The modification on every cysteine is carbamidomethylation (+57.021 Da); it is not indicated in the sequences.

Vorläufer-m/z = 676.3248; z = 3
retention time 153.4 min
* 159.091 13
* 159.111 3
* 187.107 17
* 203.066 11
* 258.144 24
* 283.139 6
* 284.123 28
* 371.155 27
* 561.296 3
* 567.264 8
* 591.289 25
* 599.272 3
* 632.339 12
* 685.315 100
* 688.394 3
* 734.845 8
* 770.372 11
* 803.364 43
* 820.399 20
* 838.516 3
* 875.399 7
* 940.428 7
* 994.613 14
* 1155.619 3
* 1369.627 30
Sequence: DSVSVAVPANFHPDFRDPG, 0.90
Calculated monoisotopic mass: 2025.9545 Da
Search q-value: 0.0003
Assignments:
* 159.091 13 "n/a"
* 159.111 3 "int SV-CO"
* 187.107 17 "int SV"
* 203.066 11 "b2"
* 258.144 24 "int SVA"
* 283.139 6 "int PAN"
* 284.123 28 "b3-H2O"
* 371.155 27 "b4-H2O"
* 561.296 3 "n/a"
* 567.264 8 "int PANFH"
* 591.289 25 "y5"
* 599.272 3 "n/a"
* 632.339 12 "n/a"
* 685.315 100 "y12²⁺"
* 688.394 3 "n/a"
* 734.845 8 "y13²⁺"
* 770.372 11 "y14²⁺"
* 803.364 43 "y7"
* 820.399 20 "n/a"
* 838.516 3 "n/a"
* 875.399 7 "n/a"
* 940.428 7 "y8"
* 994.613 14 "n/a"
* 1155.619 3 "n/a"
* 1369.627 30 "y12"

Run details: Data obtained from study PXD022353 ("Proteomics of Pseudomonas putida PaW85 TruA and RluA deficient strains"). The sample under study is from Pseudomonas putida KT2440. Recorded for this sample: strain: PaW85 (KT2440 isogenic); material: whole cells; genotype: wild type; medium: M9 glucose + casamino acids; time: mid-log phase. Protease used: trypsin. Instrument for these spectra: LTQ Orbitrap XL.